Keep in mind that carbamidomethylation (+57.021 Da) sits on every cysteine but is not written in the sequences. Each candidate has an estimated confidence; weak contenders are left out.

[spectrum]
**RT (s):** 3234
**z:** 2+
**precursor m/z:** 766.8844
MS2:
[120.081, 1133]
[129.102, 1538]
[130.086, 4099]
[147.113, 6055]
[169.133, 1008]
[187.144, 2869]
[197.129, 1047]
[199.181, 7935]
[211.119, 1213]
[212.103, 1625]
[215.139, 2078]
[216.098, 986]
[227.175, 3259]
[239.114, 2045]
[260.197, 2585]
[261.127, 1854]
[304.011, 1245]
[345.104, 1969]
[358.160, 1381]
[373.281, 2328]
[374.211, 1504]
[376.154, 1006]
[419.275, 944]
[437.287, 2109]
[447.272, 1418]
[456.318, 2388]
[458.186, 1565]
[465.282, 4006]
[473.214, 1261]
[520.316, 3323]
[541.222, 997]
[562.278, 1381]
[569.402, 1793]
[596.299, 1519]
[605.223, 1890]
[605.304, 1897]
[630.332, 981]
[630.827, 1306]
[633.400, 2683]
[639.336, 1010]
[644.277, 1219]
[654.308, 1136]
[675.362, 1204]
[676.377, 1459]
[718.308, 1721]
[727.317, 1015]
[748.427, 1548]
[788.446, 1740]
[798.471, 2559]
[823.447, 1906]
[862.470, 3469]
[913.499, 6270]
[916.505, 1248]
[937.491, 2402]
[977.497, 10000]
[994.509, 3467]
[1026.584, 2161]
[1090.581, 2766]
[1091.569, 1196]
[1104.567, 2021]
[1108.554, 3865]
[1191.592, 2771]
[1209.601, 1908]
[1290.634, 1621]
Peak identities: a2 (215.139), b3 (358.160), y5 (562.278), y6 (675.362), y7 (788.446), y8 (916.505), y10 (1104.567), y12 (1290.634)
Best match: IEDAGMQLLCGGLR
Match probability: 90%
Chemical formula: C63H109N19O21S2 | Precursor error: +3.6 ppm | Cleavages seen: 7 of 13 | Taxon: Homo sapiens | Order taken from the database: I1-E2, G5-M6, C10-R14
Likely also present: IITHPNFNGNTLDNDIM(+15.99)LIK/3 at m/z 767.07, with y1 (147.113), b2 (227.175), y2 (260.197), y3 (373.281), b4 (465.282), y4 (520.316), y5 (633.400), b6 (676.377), y6 (748.427), b7 (823.447), y7 (862.470), b8 (937.491), y8 (977.497), b9 (994.509), y9 (1090.581), b10 (1108.554), b11 (1209.601)

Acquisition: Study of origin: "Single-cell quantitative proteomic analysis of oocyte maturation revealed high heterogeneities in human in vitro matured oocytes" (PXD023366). Organism of origin: Homo sapiens. The sample: material: oocyte (single cell); time: germinal vesicle stage; treatment: none (immature). Digestion of the proteins employed trypsin. Fragmentation: HCD; instrument: Q Exactive HF.